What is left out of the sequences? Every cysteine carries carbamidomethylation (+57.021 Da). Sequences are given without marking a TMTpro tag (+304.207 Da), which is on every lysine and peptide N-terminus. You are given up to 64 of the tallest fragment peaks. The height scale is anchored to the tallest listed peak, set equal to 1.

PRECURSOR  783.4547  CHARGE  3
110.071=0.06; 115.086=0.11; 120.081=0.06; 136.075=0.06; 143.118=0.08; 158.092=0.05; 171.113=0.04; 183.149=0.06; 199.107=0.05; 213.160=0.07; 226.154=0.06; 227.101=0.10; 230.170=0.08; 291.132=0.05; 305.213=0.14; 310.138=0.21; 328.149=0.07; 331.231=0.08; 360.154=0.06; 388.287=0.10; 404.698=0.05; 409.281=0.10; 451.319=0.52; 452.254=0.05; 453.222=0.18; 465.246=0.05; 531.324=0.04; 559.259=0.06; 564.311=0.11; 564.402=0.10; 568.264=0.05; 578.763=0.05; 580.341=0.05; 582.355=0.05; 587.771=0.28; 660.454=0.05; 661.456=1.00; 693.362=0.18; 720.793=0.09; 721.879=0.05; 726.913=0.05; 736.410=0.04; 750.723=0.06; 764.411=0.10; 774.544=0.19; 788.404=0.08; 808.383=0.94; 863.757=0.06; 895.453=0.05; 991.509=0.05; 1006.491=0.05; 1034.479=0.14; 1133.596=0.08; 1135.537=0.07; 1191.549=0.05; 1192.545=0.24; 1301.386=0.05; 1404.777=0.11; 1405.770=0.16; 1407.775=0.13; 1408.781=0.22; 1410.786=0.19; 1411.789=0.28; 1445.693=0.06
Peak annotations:
  451.319 y1
  564.402 y2
  661.456 y3
  331.231 y3++
  774.544 y4
  465.246 b1
  564.311 b2
  693.362 b3
  808.383 b4
  1034.479 b6
  1135.537 b7
  1192.545 b8
  143.118 int. GL-CO
  171.113 int. GL
  199.107 int. PE-CO
  227.101 int. PE
  310.138 int. PET-H2O
  328.149 int. PET
  305.213 whole tag
Interpretation: CVEDPETGLRLLPLK
P(correct): 0.99
Mods: only the fixed ones
Chemical formula: C92[13C]14H180N22[15N]4O30S
Calculated mass: 2347.3430 Da
Mass error: -0.3 ppm
Matched intensity: 53%
Bond coverage: 11 of 14
Source protein: Plectin (PLEC, Q15149)
Residues: 3667-3681
Taxon: Homo sapiens
Neutral mass: 2347.342 Da
Order not fixed by the main ion series: P5-E6, L9-L11

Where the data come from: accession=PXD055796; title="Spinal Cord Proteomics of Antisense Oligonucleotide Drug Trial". Sample: Homo sapiens. The sample: run type: fraction series; material: spinal cord tissue; extract: high-pH reversed-phase peptide fraction; fraction: 87. The proteins had been digested by trypsin. How were the spectra acquired? On Orbitrap Astral, using HCD.